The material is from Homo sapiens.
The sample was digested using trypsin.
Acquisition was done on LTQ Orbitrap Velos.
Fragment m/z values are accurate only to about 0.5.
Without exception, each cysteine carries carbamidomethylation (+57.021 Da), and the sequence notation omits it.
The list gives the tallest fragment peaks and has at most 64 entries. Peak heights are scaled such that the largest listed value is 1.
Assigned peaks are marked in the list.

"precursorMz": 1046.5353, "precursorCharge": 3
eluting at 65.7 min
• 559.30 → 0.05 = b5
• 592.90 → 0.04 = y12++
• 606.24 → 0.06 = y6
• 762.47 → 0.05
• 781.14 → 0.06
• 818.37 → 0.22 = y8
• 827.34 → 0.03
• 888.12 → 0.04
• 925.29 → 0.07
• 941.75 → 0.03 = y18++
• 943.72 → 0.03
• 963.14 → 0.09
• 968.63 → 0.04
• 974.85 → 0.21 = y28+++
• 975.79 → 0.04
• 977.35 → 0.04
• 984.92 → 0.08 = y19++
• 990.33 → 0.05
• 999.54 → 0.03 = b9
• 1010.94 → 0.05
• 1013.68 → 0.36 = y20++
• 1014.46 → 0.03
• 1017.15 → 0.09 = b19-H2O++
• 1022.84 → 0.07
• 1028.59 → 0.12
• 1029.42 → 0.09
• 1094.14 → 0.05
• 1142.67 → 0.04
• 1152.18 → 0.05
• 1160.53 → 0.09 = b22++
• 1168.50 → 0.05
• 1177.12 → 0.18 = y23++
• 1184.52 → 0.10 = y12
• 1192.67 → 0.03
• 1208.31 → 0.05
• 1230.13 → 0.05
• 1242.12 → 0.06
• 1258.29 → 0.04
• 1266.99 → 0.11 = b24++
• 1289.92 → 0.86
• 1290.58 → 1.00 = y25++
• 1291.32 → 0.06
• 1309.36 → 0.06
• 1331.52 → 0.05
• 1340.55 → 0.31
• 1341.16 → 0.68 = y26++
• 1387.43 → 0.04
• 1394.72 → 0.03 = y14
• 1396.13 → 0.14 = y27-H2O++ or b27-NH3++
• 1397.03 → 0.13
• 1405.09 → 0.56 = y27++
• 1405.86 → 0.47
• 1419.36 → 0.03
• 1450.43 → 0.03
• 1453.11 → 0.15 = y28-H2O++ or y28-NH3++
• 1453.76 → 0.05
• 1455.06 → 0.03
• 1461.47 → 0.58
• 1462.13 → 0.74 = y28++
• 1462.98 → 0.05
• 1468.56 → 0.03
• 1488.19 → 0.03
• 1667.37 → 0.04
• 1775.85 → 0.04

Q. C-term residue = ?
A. Residue: serine (S).

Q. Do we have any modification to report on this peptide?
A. Yes, record oxidation on M27.

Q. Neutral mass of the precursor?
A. The value is 3136.584 Da, the product of (m/z − 1.00728) and 3.

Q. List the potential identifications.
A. SQLETPETLLGSTEEKPLPLGVPDAGM[Oxidation]KPS
Reliability: high